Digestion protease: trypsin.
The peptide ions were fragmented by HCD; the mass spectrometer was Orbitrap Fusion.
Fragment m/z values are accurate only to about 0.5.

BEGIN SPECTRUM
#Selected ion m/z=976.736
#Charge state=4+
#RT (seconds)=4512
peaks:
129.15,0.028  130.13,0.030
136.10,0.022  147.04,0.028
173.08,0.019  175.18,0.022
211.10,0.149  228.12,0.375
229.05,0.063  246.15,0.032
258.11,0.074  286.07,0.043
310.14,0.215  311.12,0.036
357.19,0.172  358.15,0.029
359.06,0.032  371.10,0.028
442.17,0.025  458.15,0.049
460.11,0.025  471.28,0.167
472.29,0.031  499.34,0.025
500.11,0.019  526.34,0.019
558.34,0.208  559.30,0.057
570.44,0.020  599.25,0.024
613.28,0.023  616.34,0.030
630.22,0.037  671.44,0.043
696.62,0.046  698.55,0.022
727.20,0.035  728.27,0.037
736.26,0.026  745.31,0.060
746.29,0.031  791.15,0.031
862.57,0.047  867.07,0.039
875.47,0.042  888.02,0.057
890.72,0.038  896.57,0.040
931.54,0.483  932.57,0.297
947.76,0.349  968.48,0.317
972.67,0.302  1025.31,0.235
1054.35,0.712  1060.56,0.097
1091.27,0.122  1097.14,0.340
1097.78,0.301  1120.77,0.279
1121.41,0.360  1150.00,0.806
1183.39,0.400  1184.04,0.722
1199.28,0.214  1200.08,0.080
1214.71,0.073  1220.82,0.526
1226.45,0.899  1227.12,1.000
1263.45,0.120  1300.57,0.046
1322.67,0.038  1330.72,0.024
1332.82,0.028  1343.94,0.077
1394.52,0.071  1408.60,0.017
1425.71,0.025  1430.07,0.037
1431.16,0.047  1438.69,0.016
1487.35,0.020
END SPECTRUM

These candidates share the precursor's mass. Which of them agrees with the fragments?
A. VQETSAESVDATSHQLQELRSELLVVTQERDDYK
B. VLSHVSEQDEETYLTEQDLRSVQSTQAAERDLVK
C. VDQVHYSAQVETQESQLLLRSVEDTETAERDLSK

A, i.e. VQETSAESVDATSHQLQELRSELLVVTQERDDYK. Matched ions (b and y): 26 for A, 8 for B and 6 for C.

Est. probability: 99%
Peaks accounted for:
- 129.15: y1-H2O+
- 130.13: y1-NH3+
- 136.10: Y immonium
- 147.04: y1+
- 211.10: b2-NH3+
- 228.12: b2+
- 310.14: y2+
- 357.19: b3+
- 358.15: b3+ isotope
- 458.15: b4+
- 599.25: b6-NH3+
- 616.34: b6+
- 728.27: b7-NH3+
- 745.31: b7+
- 746.29: b7+ isotope
- 931.54: b9+
- 932.57: b9+ isotope
- 1025.31: y26+++
- 1054.35: y8+
- 1091.27: y28-H2O+++ or y28-NH3+++
- 1120.77: y29+++
- 1150.00: y30+++
- 1183.39: y31+++
- 1199.28: b32+++
- 1226.45: y32+++
- 1487.35: y25++